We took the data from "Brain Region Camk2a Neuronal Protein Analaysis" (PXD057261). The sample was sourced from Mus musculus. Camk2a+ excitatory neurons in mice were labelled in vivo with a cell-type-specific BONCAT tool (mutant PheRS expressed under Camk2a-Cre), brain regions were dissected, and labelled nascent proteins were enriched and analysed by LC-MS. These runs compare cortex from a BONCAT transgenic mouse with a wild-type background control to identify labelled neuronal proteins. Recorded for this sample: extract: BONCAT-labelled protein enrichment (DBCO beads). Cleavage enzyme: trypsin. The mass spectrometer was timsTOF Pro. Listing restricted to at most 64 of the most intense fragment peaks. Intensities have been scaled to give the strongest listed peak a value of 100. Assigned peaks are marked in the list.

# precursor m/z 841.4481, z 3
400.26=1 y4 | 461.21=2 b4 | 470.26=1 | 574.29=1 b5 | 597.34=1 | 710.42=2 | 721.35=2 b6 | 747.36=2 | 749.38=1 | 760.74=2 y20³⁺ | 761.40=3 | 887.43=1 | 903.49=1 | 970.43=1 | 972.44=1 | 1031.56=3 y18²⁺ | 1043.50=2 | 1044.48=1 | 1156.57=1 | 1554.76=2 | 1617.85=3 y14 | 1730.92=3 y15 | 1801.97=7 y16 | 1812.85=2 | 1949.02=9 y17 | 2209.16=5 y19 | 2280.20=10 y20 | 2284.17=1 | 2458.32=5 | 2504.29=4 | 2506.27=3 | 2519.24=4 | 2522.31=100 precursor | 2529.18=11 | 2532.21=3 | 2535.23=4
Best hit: LEAM[Oxidation]LFAIDEINKDNYLLPGVK [90%]
Mass error: +3.4 ppm; Cleavages seen: 8 of 21; Observed mass: 2521.322 Da